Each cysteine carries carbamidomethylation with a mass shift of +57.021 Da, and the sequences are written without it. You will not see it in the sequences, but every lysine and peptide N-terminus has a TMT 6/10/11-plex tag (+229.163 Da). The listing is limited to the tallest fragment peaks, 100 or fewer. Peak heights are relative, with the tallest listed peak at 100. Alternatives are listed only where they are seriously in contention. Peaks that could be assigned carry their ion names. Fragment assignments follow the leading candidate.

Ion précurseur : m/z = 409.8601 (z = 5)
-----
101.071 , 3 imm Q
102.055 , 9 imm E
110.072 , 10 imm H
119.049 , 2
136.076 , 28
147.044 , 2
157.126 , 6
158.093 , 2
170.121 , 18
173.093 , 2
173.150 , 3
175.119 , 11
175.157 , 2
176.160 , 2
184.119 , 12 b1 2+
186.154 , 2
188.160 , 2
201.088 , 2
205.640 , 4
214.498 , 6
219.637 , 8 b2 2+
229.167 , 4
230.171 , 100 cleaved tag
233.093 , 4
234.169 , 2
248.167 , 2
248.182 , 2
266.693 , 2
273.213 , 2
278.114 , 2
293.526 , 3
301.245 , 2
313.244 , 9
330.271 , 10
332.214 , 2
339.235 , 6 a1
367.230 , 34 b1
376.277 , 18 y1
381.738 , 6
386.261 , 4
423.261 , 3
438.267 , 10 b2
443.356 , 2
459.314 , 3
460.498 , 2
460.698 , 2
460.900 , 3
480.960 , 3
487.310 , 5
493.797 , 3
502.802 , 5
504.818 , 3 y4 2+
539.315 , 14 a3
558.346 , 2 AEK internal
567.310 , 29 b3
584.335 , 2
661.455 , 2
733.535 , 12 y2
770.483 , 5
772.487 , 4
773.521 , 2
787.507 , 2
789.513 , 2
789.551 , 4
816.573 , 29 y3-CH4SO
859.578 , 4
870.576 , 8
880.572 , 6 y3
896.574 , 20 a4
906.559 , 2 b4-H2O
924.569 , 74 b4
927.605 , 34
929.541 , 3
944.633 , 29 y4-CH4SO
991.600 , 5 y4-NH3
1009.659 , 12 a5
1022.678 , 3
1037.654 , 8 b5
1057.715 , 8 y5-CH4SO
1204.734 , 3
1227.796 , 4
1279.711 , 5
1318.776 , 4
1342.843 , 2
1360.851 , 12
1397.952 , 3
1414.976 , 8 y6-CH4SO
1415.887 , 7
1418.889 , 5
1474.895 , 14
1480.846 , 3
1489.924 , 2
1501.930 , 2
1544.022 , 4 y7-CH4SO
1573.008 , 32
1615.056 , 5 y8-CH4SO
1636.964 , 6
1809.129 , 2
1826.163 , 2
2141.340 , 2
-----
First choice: HAEKIQM[Oxidation]KK
ID confidence: confident, 99%
Modifications: oxidation on M7; Formula: C80[13C]16H165N19[15N]4O22S; Monoisotopic mass: 2044.2638 Da; Mass error: +0.1 ppm; Backbone bonds with an ion: 8 of 8; From protein: Ribosome biogenesis protein NSA2 homolog (NSA2, O95478); Precursor neutral mass: 2044.264 Da; Residues whose order the peaks leave open: none

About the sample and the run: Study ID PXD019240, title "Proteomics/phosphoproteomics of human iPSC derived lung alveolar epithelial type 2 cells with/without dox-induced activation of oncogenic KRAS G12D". Species sampled: Homo sapiens. Sample conditions: strain: iPSC line with NKX2-1 GFP and SFTPC tdTomato reporters; material: iPSC-derived alveolar epithelial type 2 cells; genotype: doxycycline-inducible KRAS G12D in AAVS1; extract: whole proteome; tmt mix: doxycycline vs vehicle. The digestion used trypsin. The mass spectrometer was Q Exactive HF-X. Charge deconvolution was applied to those fragments whose charge was readable.